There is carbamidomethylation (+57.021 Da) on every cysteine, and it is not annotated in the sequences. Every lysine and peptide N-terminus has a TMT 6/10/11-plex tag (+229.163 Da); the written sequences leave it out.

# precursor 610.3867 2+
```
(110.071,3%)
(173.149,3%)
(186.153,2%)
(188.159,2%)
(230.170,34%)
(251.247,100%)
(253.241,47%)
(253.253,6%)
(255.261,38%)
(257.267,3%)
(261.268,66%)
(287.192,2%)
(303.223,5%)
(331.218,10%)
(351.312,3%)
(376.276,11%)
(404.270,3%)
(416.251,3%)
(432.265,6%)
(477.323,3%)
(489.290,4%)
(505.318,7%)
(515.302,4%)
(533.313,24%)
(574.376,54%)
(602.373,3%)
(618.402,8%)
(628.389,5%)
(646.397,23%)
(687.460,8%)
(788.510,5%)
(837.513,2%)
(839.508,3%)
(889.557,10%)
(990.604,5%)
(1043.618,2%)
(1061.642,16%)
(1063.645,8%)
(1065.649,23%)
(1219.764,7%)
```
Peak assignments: {"y1": 376.276, "y2": 477.323, "y3": 574.376, "y4": 687.460, "y5": 788.510, "y6": 889.557, "b1": 331.218, "b2": 432.265, "b3": 533.313, "b4": 646.397, "b3-18": 515.302, "b4-18": 628.389, "a1": 303.223, "a2": 404.270, "a3": 505.318, "a4": 618.402, "parent": 1219.764, "cleaved tag": 230.170}
Interpretation: TTTLPTK
Certainty: 0.98
Formula: C49[13C]8H100N10[15N]2O16 | Calculated mass: 1218.7589 Da | Error: -0.1 ppm | Explained intensity: 40% | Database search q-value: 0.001 | Measured neutral mass: 1218.759 Da

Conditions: Biological source: Mytilus galloprovincialis. Recorded for this sample: run type: fraction series; material: gills; mixed conditions: control, solvent control (acetone) and TDCPP 10 µg/L at 7 and 28 days; extract: high pH reversed-phase peptide fraction; fraction: fraction 6. The protease used was trypsin. Acquired on LTQ Orbitrap Elite.